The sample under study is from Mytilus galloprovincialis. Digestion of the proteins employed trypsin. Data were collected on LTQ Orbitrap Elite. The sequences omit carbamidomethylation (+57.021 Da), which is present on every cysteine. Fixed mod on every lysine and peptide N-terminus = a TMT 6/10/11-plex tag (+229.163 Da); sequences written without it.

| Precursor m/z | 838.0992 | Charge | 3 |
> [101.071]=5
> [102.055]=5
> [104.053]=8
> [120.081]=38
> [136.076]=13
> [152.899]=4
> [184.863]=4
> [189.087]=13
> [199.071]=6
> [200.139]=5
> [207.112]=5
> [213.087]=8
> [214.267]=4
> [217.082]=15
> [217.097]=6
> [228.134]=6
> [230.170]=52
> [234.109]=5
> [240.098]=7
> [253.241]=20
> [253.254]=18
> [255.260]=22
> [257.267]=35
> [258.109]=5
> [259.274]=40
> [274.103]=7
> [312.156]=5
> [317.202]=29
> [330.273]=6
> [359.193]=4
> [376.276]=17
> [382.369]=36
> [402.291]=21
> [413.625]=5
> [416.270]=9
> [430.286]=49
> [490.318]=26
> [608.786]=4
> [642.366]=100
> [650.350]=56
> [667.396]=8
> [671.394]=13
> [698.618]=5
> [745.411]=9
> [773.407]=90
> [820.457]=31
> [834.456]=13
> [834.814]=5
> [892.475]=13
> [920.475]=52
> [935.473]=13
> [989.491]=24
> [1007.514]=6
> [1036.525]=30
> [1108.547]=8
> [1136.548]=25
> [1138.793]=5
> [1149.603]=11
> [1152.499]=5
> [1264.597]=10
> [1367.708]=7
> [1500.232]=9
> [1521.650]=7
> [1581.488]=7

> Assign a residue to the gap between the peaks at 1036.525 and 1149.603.
The observed gap, 113.078, agrees with the residue mass of leucine or isoleucine (L/I), 113.084.

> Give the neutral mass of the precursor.
From (m/z − 1.00728) × 3 we get 2511.276 Da.

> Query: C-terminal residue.
Lysine (K).

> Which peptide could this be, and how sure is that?
SIPDMFSEQVITDGICNK
How sure: 99%

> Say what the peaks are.
m/z 376.276: y1 +K
m/z 490.318: y2 +N
m/z 650.350: y3 +C
m/z 820.457: y5 +GI
m/z 935.473: y6 +D
m/z 1036.525: y7 +T
m/z 1149.603: y8 +I
m/z 317.202: b1 +S
m/z 430.286: b2 +I
m/z 642.366: b4 +PD
m/z 773.407: b5 +M
m/z 920.475: b6 +F
m/z 1007.514: b7 +S
m/z 1136.548: b8 +E
m/z 1264.597: b9 +Q
m/z 989.491: b7-H2O
m/z 402.291: a2
m/z 745.411: a5
m/z 892.475: a6
m/z 1108.547: a8
m/z 189.087: internal SE-CO
m/z 199.071: internal SE-H2O
m/z 200.139: internal QV-CO
m/z 213.087: internal PD
m/z 217.082: internal SE
m/z 228.134: internal QV
m/z 240.098: internal EQ-H2O
m/z 258.109: internal EQ
m/z 274.103: internal TDG
m/z 101.071: Imm-Q
m/z 102.055: Imm-E
m/z 104.053: Imm-M
m/z 120.081: Imm-F
m/z 230.170: whole tag

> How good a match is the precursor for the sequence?
Calculation gives m/z 838.0991, hence an error of +0.1 ppm.

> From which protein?
Probable 2-oxoglutarate dehydrogenase E1 component DHKTD1 (MGAL_10B083993, A0A8B6E6Z0), residues 488 to 505.

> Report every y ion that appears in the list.
y1, y2, y3, y5, y6, y7 and y8.

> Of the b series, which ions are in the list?
b1, b2, b4, b5, b6, b7, b8 and b9.